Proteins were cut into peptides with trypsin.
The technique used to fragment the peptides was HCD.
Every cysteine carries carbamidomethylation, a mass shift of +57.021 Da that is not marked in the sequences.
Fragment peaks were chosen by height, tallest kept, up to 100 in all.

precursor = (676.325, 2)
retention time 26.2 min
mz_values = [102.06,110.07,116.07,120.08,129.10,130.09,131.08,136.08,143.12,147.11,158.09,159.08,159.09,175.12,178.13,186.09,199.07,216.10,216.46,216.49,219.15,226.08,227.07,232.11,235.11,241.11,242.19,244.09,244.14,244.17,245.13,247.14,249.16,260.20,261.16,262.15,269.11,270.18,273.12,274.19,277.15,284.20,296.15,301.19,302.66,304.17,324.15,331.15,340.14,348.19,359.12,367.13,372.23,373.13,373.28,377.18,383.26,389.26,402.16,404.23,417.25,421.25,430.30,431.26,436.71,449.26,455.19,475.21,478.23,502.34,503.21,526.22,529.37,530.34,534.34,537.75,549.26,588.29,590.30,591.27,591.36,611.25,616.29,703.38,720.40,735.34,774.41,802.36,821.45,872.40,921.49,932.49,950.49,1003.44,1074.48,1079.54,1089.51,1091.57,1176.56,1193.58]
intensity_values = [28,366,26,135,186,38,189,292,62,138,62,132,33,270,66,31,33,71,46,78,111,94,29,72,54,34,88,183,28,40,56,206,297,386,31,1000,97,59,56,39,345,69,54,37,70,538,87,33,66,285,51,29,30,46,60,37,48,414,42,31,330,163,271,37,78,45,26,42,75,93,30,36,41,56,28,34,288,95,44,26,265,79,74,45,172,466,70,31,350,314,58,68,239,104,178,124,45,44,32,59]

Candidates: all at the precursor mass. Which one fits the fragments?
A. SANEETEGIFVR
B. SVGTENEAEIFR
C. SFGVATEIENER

Answer: A
Series b and y, matched ions: 13 for A, 1 for B and 3 for C.

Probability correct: 90%
Matched peaks:
821.45  y7
417.25  int(GIFV)
175.12  y1
591.36  y5
950.49  y8
131.08  a2
720.40  y6
421.25  y3
120.08  Imm-F
159.08  b2
1079.54  y9
588.29  y10-H2O^2
932.49  y8-H2O
158.09  y1-NH3
1193.58  y10
273.12  b3
245.13  a3
373.13  int(NEE)
703.38  y6-NH3
402.16  b4
274.19  y2
1176.56  y10-NH3
404.23  y3-NH3
102.06  Imm-E
534.34  y4